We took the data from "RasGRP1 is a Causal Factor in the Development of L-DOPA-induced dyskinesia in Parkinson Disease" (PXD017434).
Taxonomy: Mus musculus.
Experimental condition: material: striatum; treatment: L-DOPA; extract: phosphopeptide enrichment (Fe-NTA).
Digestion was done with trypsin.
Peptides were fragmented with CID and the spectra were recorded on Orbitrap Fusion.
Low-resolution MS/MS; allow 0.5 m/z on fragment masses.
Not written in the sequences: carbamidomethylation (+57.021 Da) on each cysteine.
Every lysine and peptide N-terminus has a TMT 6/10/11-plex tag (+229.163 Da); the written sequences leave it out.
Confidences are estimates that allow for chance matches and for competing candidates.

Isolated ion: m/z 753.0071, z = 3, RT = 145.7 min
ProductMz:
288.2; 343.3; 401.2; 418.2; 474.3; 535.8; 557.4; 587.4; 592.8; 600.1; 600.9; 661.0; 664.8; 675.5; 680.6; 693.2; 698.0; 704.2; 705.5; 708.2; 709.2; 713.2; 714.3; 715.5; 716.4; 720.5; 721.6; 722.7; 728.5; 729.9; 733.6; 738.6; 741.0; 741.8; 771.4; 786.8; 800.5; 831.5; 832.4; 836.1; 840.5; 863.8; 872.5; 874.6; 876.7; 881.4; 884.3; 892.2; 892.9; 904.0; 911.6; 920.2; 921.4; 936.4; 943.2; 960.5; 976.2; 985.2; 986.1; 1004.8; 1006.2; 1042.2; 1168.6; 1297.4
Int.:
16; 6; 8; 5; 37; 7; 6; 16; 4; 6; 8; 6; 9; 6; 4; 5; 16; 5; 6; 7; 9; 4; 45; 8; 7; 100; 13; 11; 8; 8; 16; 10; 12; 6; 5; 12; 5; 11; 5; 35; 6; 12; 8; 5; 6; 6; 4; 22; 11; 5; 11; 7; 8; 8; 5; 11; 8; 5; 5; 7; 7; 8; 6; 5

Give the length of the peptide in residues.
Residues: 17.

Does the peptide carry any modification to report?
Yes. Modification entry: phosphorylation on S7.

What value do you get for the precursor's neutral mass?
That works out to 2255.999 Da: (m/z − 1.00728) × 3.

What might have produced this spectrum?
LSENQAS[Phospho]EEEDELGELR (confidence 95%)

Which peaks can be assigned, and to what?
288.2 y2; 474.3 y4; 587.4 y5; 831.5 y7; 960.5 y8; 343.3 b1; 401.2 b5++; 872.5 b6; 1168.6 b8; 1297.4 b9; 714.3 b10++; 771.4 b11++; 836.1 b12++; 892.2 b13++; 1042.2 b16++; 535.8 b8-H3PO4++; 664.8 b10-H3PO4++; 786.8 b12-H3PO4++; 936.4 b15-H3PO4++; 720.5 p-H3PO4+++; 832.4 y7 13C

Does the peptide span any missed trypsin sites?
No.

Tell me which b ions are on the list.
b1, b5, b6, b8, b9, b10, b11, b12, b13 and b16.

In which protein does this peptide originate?
Protein phosphatase 1 regulatory subunit 1B (Ppp1r1b, Q60829), residues 91 to 107.

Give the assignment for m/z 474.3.
The ion y4 gives the peak at m/z 474.3; it corresponds to the last 4 residues (GELR), charge 1+.